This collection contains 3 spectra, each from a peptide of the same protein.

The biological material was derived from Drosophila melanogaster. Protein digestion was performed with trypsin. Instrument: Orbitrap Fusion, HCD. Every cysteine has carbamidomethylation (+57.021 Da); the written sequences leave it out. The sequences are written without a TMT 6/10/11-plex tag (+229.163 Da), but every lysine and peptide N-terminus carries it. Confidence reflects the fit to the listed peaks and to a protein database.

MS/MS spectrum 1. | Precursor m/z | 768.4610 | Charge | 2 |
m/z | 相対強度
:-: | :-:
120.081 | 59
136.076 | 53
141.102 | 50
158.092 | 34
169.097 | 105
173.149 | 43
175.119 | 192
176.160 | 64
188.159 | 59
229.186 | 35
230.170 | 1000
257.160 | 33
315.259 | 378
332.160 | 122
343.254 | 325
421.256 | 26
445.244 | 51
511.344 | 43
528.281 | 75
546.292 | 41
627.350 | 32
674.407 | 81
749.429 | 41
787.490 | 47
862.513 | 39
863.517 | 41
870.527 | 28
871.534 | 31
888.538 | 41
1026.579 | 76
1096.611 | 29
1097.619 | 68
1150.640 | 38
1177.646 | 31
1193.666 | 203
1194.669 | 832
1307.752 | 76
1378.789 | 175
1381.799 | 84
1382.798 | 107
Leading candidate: LPAYLTVQFVR
Certainty: high
Could also be: -
Peak labels:
mz,ion
120.081,F immonium
136.076,Y immonium
158.092,y1-NH3
175.119,y1
230.170,cleaved tag
257.160,y2-NH3
315.259,a1
332.160,int PAY
343.254,b1
421.256,y3
445.244,int PAYL
511.344,b3
546.292,int PAYLT
674.407,b4
749.429,y6
787.490,b5
862.513,y7
863.517,y7 isotope
870.527,b6-H2O
871.534,b6-H2O isotope
888.538,b6
1096.611,y9
1193.666,y10

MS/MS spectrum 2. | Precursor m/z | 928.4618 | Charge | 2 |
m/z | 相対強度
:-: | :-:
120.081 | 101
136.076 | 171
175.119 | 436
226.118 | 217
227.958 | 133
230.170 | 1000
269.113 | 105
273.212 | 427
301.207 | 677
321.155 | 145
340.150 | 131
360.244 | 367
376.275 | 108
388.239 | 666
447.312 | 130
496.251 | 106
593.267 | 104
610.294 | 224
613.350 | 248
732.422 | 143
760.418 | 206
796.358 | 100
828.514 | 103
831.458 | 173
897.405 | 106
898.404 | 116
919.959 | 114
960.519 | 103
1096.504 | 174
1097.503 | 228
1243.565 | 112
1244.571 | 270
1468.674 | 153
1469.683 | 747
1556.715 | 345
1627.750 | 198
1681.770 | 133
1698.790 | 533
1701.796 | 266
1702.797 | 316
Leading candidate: ASPQFAQTGENGTYR
Certainty: high
Could also be: -
Peak labels:
mz,ion
120.081,F immonium
136.076,Y immonium
175.119,y1
226.118,int PQ
230.170,cleaved tag
273.212,a1
301.207,b1
321.155,y2-NH3
360.244,a2
388.239,b2
496.251,y4
593.267,y5-NH3
610.294,y5
613.350,b4
732.422,a5
760.418,b5
796.358,y7
831.458,b6
897.405,y8
898.404,y8 isotope
1096.504,y10
1097.503,y10 isotope
1243.565,y11
1468.674,y13

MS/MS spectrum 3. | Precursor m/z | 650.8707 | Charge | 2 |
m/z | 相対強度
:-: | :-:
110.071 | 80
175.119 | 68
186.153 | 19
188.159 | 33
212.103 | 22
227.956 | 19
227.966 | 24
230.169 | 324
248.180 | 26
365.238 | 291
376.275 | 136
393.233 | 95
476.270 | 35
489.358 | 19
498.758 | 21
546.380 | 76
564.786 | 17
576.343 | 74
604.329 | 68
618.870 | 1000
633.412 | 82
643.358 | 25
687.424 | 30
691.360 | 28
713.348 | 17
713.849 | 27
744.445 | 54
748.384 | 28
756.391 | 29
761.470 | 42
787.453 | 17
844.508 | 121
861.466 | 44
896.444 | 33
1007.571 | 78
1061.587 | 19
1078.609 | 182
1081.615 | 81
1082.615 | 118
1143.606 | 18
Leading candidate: YM[Oxidation]QSGLK
Certainty: high
Could also be: -
Peak labels:
mz,ion
230.169,cleaved tag
365.238,a1
376.275,y1
393.233,b1
476.270,b2-CH4SO
489.358,y2
546.380,y3
604.329,b3-CH4SO
618.870,prec-CH4SO++
633.412,y4
691.360,b4-CH4SO
744.445,y5-NH3
748.384,b5-CH4SO
761.470,y5
844.508,y6-CH4SO
861.466,b6-CH4SO

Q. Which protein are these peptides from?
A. Ubiquitin carboxyl-terminal hydrolase (Usp14, Q9VKZ8).

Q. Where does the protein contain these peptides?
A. ASPQFAQTGENGTYR (178-192), YMQSGLK (272-278), LPAYLTVQFVR (307-317).

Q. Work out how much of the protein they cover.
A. Out of 475 residues, 33; that is 7%.